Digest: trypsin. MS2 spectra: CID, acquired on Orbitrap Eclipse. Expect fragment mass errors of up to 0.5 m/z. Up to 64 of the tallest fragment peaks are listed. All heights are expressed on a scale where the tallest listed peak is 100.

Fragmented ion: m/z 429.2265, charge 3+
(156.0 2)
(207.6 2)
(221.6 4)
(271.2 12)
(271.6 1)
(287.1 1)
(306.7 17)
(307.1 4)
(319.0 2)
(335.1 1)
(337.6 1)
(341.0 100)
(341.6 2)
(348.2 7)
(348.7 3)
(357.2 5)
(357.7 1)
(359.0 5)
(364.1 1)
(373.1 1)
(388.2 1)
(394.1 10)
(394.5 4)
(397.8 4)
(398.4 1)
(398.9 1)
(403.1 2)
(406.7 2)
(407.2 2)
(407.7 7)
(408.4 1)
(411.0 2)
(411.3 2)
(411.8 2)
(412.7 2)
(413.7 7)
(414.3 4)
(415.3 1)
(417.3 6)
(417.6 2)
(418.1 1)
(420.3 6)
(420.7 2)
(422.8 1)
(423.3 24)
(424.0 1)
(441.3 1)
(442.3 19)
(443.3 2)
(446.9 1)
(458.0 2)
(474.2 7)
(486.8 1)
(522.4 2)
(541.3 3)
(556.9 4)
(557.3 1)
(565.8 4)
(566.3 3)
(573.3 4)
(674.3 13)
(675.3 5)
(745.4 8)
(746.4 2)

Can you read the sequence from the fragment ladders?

The uncharged mass of the precursor at m/z 429.2265 (3+) is 1284.658 Da.

y ions in order from the C-terminus, measured from water plus a proton (19.018):
y1 156.0: +137.0 = H
y ion 474.2: +318.2 = an unassigned stretch
y ion 573.3: +99.1 = V
y ion 674.3: +101.0 = T
y ion 745.4: +71.1 = A
From the end of the y ladder to the whole peptide (MH+): 540.3 = a gap that fits H + V, after taking off the terminal +304.21 (order open)

b ions: N-terminus first, starting mass one proton (1.007):
b1 442.3: +441.3 = H with the terminal +304.21
b2 541.3: +99.0 = V

These singly charged ions give only part of the sequence: (+304.21)-HVATV{318.2}H.

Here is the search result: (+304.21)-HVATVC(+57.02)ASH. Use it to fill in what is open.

318.2 Da is C(+57.02)AS, whose residues add up to 318.100.
The whole peptide comes to 1284.657 Da, against 1284.658 measured.

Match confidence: 99%
Annotated peaks: 156.0 y1 | 221.6 b1(2+) | 271.2 b2(2+) | 306.7 b3(2+) | 357.2 b4(2+) | 406.7 b5(2+) | 414.3 a1 | 442.3 b1 | 443.3 b1 isotope | 474.2 y4 | 522.4 b7(2+) | 541.3 b2 | 573.3 y5 | 674.3 y6 | 675.3 y6 isotope | 745.4 y7 | 746.4 y7 isotope